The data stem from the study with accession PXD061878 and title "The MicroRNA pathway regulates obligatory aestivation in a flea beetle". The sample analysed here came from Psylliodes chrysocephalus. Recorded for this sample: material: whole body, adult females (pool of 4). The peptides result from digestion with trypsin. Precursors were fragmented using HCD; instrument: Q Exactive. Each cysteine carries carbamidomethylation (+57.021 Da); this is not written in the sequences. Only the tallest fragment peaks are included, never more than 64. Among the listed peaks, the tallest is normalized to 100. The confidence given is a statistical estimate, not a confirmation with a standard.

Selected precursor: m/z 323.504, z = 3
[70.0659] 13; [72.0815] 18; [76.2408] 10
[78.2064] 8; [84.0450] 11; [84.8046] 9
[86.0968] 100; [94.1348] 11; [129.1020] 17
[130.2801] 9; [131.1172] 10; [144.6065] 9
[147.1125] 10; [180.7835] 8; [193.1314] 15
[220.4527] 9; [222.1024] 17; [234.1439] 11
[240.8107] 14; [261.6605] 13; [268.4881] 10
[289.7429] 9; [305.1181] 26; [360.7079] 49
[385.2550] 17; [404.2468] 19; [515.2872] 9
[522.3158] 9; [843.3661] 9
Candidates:
1. M(ox)TPTHPIR, high, 90%
PTMs: oxidation on M1 | Calculated monoisotopic mass: 967.4909 Da | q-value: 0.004 | Protein's organism: Psylliodes chrysocephalus | Measured neutral mass: 967.490 Da | Residues whose order the peaks leave open: M1-T2, P3-T4, I7-R8
Annotated peaks:
70.0659 immonium P
86.0968 immonium L/I
144.6065 y2++
193.1314 y3++
240.8107 y6+++
261.6605 y4++
360.7079 y6++
385.2550 y3
522.3158 y4